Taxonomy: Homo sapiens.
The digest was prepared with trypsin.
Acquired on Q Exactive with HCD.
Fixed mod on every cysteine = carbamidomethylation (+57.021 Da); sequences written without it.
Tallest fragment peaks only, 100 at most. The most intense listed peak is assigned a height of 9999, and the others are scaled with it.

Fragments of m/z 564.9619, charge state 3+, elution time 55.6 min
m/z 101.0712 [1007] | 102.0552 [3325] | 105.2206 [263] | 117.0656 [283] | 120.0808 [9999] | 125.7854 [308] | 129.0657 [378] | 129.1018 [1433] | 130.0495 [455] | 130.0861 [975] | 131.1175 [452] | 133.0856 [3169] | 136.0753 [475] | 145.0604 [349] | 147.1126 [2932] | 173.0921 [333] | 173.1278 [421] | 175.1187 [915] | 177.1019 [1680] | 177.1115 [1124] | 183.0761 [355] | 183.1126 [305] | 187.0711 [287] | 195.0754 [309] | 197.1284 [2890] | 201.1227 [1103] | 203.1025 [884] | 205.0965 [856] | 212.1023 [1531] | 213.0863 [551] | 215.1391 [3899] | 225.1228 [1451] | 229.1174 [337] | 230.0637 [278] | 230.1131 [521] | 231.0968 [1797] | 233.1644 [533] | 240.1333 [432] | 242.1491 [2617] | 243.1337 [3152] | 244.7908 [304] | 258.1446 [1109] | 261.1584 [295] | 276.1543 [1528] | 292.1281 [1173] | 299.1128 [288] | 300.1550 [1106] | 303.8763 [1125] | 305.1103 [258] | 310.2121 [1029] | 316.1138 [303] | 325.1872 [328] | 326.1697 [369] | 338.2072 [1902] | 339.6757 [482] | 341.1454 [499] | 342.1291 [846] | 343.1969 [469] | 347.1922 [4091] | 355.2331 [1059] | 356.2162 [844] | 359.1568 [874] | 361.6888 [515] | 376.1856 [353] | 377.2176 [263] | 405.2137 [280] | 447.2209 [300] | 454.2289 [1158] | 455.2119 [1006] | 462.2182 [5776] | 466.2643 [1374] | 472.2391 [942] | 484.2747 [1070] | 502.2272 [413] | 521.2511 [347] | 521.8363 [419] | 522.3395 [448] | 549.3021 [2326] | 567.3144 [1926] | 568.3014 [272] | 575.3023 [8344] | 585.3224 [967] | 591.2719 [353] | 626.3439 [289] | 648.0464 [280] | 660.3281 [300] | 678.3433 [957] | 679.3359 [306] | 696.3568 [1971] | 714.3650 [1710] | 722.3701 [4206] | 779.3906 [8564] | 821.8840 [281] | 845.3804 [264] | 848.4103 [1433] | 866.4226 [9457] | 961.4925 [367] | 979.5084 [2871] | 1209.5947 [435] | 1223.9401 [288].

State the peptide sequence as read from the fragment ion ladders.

Precursor m/z 564.9619 at 3+ works out to 1691.864 Da neutral mass.

y series read C-terminus first; origin at water plus a proton (19.018):
y1 147.1126: +128.0948 = K
y2 276.1543: +129.0417 = maybe E
y3 347.1922: +71.0379 = A
y4 462.2182: +115.0260 = D
y5 575.3023: +113.0841 = L/I
y6 722.3701: +147.0678 = F
y7 779.3906: +57.0205 = G
y8 866.4226: +87.0320 = S
y9 979.5084: +113.0858 = L/I
y11 1209.5947: +230.0863 = a gap consistent with E + T
How far from the last y ion to MH+? 483.28 = a stretch of undetermined residues

b series, N-terminal end first, starting from the mass of a proton (1.007):
b2 243.1337: +242.1264 = a gap consistent with E + L/I, or K + N
b3 356.2162: +113.0825 = L/I
b4 484.2747: +128.0585 = Q
b5 585.3224: +101.0477 = T
b6 714.3650: +129.0426 = E

So far the sequence reads (242.1264 Da)LQTELSGFLDA(129.0417 Da)K, with masses in place of the unread parts. Read L as L or I.

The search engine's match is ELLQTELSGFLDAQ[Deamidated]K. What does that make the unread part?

242.1264 Da is EL, whose residues add up to 242.127.
129.0417 Da is Q[Deamidated], whose residues add up to 129.043.
The peptide's calculated mass is 1691.862 Da.

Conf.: confident
Marked peaks: 147.1126 -> y1, 276.1543 -> y2, 347.1922 -> y3, 462.2182 -> y4, 575.3023 -> y5, 722.3701 -> y6, 361.6888 -> y6 2+, 779.3906 -> y7, 866.4226 -> y8, 979.5084 -> y9, 1209.5947 -> y11, 243.1337 -> b2, 356.2162 -> b3, 484.2747 -> b4, 585.3224 -> b5, 714.3650 -> b6, 129.1018 -> y1-H2O, 130.0861 -> y1-NH3, 258.1446 -> y2-H2O, 848.4103 -> y8-H2O, 961.4925 -> y9-H2O, 660.3281 -> y12-H2O 2+, 225.1228 -> b2-H2O, 338.2072 -> b3-H2O, 466.2643 -> b4-H2O, 567.3144 -> b5-H2O, 568.3014 -> b5-NH3, 696.3568 -> b6-H2O, 102.0552 -> a1, 215.1391 -> a2, 117.0656 -> internal SG-CO, 145.0604 -> internal SG, 173.1278 -> internal LS-CO, 177.1019 -> internal GF-CO, 183.1126 -> internal LS-H2O, 187.0711 -> internal DA, 201.1227 -> internal LS, 203.1025 -> internal TE-CO, 205.0965 -> internal GF, 212.1023 -> internal QT-H2O, 213.0863 -> internal TE-H2O, 229.1174 -> internal LD, 230.1131 -> internal QT, 231.0968 -> internal TE, 233.1644 -> internal FL-CO, 242.1491 -> internal LQ, 261.1584 -> internal FL, 292.1281 -> internal SGF, 300.1550 -> internal LDA, 316.1138 -> internal DAQ[Deamidated], 325.1872 -> internal LQT-H2O, 341.1454 -> internal QTE-H2O, 343.1969 -> internal LQT, 355.2331 -> internal LLQ, 359.1568 -> internal QTE, 376.1856 -> internal FLD, 405.2137 -> internal LSGF, 447.2209 -> internal FLDA, 472.2391 -> internal LQTE, 101.0712 -> imm. Q, 120.0808 -> imm. F